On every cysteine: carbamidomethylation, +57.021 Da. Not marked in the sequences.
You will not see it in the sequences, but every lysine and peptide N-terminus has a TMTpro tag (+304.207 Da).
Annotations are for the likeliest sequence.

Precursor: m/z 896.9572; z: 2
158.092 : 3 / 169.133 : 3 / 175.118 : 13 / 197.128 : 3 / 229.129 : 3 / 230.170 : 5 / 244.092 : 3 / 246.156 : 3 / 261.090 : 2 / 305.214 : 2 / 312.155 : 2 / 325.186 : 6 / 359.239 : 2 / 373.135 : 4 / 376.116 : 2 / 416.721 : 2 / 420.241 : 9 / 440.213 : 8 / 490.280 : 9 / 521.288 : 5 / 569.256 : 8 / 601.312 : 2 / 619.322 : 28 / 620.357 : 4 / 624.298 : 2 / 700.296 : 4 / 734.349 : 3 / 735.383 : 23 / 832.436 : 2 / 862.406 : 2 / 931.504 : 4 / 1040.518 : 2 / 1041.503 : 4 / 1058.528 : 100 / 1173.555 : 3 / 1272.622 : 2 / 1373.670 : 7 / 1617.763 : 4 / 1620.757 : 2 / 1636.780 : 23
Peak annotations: y1-NH3 = 158.09; int(PV-CO) = 169.13; y1 = 175.12; int(PV) = 197.13; y2-NH3 = 229.13; int(QD) = 244.09; y2 = 246.16; int(EM) = 261.09; intact tag = 305.21; int(VDP) = 312.16; int(PVQ) = 325.19; y3 = 359.24; int(QDE) = 373.14; int(DEM) = 376.12; b1 = 420.24; int(DPVQ) = 440.21; y4 = 490.28; b2 = 521.29; int(PVQDE) = 569.26; y5-H2O = 601.31; y5 = 619.32; b3 = 620.36; int(PVQDEM) = 700.30; y6 = 734.35; b4 = 735.38; b5 = 832.44; y7 = 862.41; b6 = 931.50; y9-H2O = 1040.52; y9-NH3 = 1041.50; y9 = 1058.53; y10 = 1173.56; y11 = 1272.62; y12 = 1373.67
Best match: DTVDPVQDEMLAR, 99%
Theoretical neutral mass: 1791.8998 Da; Precursor error: +0.1 ppm; Cleavages seen: 12 of 12; Taxon: Mus musculus; Observed mass: 1791.900 Da

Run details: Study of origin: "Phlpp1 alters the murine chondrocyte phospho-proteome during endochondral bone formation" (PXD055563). Organism(s): Mus musculus. Sample details: material: chondrocytes; extract: total protein (unenriched); fraction: 07. Proteolysis was carried out with trypsin. Data were collected on Orbitrap Fusion Lumos.